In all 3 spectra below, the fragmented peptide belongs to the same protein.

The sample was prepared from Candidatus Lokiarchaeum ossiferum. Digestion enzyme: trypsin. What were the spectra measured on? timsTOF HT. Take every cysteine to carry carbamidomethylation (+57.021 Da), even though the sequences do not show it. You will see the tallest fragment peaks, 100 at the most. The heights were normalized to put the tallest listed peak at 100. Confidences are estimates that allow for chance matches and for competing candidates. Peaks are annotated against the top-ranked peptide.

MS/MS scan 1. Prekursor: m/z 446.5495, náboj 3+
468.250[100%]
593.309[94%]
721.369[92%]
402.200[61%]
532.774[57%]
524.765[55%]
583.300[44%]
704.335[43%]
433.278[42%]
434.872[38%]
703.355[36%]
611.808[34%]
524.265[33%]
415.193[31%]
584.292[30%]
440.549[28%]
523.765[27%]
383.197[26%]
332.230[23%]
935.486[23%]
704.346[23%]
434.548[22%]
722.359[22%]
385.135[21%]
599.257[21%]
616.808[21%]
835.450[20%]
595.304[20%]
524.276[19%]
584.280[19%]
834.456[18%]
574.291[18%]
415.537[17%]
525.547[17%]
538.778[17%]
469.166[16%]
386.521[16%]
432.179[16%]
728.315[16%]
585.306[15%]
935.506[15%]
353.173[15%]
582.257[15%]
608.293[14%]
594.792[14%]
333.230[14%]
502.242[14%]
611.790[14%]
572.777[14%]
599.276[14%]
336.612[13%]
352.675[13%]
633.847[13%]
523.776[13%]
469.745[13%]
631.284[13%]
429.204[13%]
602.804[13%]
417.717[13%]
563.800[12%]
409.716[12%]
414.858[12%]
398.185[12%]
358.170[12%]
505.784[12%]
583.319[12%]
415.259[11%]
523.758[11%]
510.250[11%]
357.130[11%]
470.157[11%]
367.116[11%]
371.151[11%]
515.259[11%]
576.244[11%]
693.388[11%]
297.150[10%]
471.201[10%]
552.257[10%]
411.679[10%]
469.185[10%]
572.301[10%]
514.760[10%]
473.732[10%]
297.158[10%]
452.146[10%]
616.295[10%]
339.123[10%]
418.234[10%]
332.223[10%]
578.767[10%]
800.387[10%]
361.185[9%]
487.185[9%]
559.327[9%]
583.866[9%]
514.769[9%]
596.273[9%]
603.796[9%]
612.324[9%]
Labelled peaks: y5++ = 297.158, y3 = 332.230, y6-NH3++ = 352.675, y6++ = 361.185, b4-H2O = 385.135, y4 = 433.278, prec-H2O+++ = 440.549, y8++ = 468.250, y9-H2O++ = 523.765, y9-NH3++ = 524.265, y9++ = 532.774, y10-H2O++ = 574.291, y10++ = 583.300, y5 = 593.309, b11++ = 596.273, b6-H2O = 599.276, y11-H2O++ = 602.804, y11++ = 611.808, y6-H2O = 703.355, y6-NH3 = 704.335, y6 = 721.369, b7-NH3 = 728.315, y7 = 834.456, y8 = 935.506
Top candidate: DGTETLQCTGKK
P(correct): 99%

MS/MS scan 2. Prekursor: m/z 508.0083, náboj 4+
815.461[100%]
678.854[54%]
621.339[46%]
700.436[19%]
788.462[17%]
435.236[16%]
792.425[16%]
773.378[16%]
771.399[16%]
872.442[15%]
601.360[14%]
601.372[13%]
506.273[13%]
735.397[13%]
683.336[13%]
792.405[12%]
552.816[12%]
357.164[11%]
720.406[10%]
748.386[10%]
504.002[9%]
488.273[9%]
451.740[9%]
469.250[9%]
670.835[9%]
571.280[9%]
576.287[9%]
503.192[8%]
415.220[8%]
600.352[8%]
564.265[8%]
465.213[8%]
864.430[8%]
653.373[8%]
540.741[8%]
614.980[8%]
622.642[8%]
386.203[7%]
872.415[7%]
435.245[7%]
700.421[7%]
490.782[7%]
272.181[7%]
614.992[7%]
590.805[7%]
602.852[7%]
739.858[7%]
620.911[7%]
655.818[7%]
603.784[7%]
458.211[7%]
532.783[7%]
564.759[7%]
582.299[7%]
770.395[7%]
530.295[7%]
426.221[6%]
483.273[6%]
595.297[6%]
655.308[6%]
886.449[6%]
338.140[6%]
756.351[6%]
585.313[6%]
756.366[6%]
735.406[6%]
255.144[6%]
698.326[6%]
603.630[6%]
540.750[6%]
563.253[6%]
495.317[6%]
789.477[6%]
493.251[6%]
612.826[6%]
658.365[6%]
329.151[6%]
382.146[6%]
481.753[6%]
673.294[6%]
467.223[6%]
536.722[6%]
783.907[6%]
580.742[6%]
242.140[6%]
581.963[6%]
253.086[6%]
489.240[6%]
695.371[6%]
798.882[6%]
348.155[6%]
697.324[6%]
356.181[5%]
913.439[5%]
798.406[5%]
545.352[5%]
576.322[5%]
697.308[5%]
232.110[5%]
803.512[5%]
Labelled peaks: y2-NH3 = 255.144, y3 = 435.236, y4-NH3 = 489.240, int. CNLD = 503.192, y4 = 506.273, y9++ = 552.816, y14+++ = 581.963, y14+++ M+1 = 582.299, y10-NH3++ = 612.826, y15+++ = 614.980, y10++ = 621.339, b10++ = 655.308, y11++ = 678.854, b11-NH3++ = 697.324, y6 = 720.406, y12++ = 735.397, y13-NH3++ = 783.907, y13++ = 792.425, y14++ = 872.442, y15-NH3++ = 913.439
Top candidate: WVCNLDHIRDTIAYPR
P(correct): 99%

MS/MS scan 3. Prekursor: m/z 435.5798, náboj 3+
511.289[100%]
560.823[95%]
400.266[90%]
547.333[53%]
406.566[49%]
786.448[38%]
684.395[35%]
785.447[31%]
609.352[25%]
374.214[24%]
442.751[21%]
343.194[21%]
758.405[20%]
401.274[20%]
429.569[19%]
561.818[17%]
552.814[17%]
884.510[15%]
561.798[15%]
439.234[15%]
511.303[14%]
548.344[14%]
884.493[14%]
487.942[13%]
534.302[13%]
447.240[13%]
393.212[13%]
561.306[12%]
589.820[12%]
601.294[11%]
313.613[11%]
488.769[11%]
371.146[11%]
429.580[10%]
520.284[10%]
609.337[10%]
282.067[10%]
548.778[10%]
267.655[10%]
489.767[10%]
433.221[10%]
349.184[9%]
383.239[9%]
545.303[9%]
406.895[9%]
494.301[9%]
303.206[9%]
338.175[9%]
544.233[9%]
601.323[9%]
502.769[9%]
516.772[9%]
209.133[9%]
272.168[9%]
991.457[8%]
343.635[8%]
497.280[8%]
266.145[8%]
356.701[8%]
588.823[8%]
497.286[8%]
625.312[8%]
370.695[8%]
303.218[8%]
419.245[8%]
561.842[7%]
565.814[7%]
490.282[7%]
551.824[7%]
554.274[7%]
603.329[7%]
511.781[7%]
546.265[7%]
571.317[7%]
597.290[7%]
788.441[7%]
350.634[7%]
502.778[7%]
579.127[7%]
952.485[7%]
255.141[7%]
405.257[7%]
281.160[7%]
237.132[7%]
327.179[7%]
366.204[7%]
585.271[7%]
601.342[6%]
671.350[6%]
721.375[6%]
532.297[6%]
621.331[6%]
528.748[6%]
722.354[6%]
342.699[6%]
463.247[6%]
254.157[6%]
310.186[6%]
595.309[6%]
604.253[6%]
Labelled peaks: b3-H2O = 266.145, y2 = 303.218, y5++ = 342.699, b7-H2O++ = 370.695, y9+++ = 374.214, y3-NH3 = 383.239, y3 = 400.266, y10+++ = 406.566, prec-H2O+++ = 429.580, y7++ = 442.751, y8-NH3++ = 502.778, y8++ = 511.289, b5 = 520.284, int. PVHVT = 534.302, y4 = 547.333, y9-H2O++ = 551.824, y9++ = 560.823, b6-H2O = 603.329, y10++ = 609.352, b6 = 621.331, y5 = 684.395, b7 = 758.405, y6 = 785.447, y7 = 884.510
Top candidate: SPVHVTHFPRK
P(correct): 99%

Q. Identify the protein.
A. Asparagine--tRNA ligase (NEF87_004514, A0ABY6I088).

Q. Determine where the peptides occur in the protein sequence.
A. DGTETLQCTGKK (45-56), SPVHVTHFPRK (319-329), WVCNLDHIRDTIAYPR (411-426).

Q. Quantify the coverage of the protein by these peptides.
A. 9% coverage, from 39 of 433 residues.